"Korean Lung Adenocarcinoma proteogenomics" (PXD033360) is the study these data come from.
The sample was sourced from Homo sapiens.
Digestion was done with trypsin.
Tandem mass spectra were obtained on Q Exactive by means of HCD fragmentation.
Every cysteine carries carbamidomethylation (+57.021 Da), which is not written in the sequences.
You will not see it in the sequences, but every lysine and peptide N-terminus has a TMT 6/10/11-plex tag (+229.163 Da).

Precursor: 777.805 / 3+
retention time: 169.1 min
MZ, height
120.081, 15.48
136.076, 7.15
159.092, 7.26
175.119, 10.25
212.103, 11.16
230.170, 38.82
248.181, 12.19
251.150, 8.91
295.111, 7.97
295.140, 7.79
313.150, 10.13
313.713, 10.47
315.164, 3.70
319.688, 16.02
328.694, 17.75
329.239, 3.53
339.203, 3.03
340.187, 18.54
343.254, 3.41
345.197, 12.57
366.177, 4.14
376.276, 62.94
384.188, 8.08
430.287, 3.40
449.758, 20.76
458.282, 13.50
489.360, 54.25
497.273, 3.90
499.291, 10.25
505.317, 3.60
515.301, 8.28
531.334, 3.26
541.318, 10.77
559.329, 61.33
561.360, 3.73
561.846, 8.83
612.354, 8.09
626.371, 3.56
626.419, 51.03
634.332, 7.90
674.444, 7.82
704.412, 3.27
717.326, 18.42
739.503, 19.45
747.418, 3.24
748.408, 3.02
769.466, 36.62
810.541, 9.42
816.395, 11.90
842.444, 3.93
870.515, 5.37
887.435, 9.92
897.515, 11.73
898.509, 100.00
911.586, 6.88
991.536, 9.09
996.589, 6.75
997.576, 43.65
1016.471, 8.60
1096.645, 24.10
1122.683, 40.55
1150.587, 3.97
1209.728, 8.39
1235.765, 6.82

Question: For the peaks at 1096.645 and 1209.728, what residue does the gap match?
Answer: Measured gap 113.083 versus residue mass 113.084: a match to leucine or isoleucine (L/I).

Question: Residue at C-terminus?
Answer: K, lysine.

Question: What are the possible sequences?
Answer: DITPLQ[+0.9840]VVLPNTALHLK 99%

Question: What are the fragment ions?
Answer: 212.103 -> PN internal, 230.170 -> whole tag, 251.150 -> LH internal, 295.140 -> PNT-H2O internal, 313.150 -> PNT internal, 313.713 -> y(3)(2+), 340.187 -> PLQ[+0.9840] internal, 345.197 -> b(1), 376.276 -> y(1), 384.188 -> PNTA internal, 430.287 -> a(2), 458.282 -> b(2), 489.360 -> y(2), 497.273 -> PNTAL internal, 531.334 -> a(3), 541.318 -> b(3)-H2O, 559.329 -> b(3), 561.846 -> y(8)(2+), 626.419 -> y(3), 634.332 -> PNTALH internal, 739.503 -> y(4), 769.466 -> b(5), 810.541 -> y(5), 870.515 -> a(6), 898.509 -> b(6), 911.586 -> y(6), 997.576 -> b(7), 1096.645 -> b(8), 1122.683 -> y(8), 1209.728 -> b(9), 1235.765 -> y(9)

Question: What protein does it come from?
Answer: Major vault protein (MVP, Q14764), residues 108 to 124.

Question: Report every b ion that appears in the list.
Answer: b1, b2, b3, b5, b6, b7, b8 and b9.

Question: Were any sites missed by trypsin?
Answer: Zero missed sites.